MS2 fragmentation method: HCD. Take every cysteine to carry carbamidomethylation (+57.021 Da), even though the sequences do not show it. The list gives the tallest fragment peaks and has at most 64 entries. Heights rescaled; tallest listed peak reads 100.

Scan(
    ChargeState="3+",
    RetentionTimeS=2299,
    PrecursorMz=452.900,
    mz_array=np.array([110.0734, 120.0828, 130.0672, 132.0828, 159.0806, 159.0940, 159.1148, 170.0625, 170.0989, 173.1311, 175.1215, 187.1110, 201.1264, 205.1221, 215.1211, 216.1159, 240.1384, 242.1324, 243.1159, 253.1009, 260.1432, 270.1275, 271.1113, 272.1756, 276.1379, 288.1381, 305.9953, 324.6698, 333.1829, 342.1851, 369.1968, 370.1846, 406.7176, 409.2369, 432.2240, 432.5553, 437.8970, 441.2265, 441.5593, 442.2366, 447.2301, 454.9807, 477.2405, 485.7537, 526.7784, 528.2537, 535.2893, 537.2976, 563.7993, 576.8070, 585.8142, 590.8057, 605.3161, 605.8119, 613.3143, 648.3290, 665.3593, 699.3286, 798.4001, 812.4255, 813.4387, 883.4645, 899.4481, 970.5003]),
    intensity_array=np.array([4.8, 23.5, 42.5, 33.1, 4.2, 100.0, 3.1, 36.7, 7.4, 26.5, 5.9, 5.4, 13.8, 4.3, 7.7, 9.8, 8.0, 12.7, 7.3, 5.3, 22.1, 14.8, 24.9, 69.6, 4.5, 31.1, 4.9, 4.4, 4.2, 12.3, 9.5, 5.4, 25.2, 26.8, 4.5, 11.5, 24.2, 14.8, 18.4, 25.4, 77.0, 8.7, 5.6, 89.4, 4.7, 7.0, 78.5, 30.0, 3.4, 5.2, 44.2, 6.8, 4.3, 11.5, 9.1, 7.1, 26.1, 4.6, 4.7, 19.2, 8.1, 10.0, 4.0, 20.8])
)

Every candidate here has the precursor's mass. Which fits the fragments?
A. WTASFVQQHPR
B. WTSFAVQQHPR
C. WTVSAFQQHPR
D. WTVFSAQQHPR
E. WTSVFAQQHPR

C
Matched b and y ion counts: 10 for A, 10 for B, 16 for C, 12 for D and 12 for E.

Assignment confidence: 99%
Matched peaks: 110.07: imm H, 120.08: imm F, 159.08: int(SA), 159.09: imm W, 159.11: int(VS-CO), 173.13: int(TV-CO), 175.12: y_1+, 187.11: int(VS), 201.13: int(TV), 205.12: y_3++, 260.14: a_2+, 270.13: b_2-H2O+, 272.18: y_2+, 276.14: int(FQ), 288.14: b_2+, 324.67: y_5-NH3++, 333.18: y_5++, 369.20: b_3-H2O+, 406.72: y_6++, 409.24: y_3+, 442.24: y_7++, 447.23: precursor-NH3+++, 477.24: y_8-NH3++, 485.75: y_8++, 526.78: y_9-NH3++, 535.29: y_9++, 537.30: y_4+, 576.81: y_10-H2O++, 585.81: y_10++, 648.33: y_5-NH3+, 665.36: y_5+, 812.43: y_6+, 883.46: y_7+, 970.50: y_8+